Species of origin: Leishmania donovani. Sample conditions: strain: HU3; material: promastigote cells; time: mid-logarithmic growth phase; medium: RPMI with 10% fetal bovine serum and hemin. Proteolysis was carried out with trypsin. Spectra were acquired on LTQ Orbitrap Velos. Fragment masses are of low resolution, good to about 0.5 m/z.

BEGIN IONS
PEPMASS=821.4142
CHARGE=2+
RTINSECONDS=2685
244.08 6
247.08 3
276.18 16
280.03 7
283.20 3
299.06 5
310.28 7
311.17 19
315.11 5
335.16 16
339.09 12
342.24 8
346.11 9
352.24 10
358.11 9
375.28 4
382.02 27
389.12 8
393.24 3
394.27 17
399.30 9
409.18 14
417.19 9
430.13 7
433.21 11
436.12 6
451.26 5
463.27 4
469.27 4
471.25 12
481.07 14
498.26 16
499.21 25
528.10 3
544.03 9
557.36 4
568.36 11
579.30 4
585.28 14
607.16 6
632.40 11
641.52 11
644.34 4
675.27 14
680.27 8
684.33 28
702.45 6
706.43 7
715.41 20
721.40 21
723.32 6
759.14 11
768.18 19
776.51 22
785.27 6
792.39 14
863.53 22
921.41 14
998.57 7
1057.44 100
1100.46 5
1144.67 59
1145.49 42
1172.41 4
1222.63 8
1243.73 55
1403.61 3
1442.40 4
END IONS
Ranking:
* AQAQVSPSASAEEAPAK (0.99)
Chemical formula: C68H112N20O27
Calculated monoisotopic mass: 1640.8006 Da
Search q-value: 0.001
Neutral mass: 1640.814 Da
Fragment ions:
y3 315.11
y6 644.34
y7 715.41
y11 1057.44
y12 1144.67
y13 1243.73
b4 399.30
b5 498.26
b6 585.28
b11 998.57
y8-17 785.27
b4-17 382.02
b6-17 568.36
a6 557.36
y10^2 or b5-17 481.07
y12 iso1 1145.49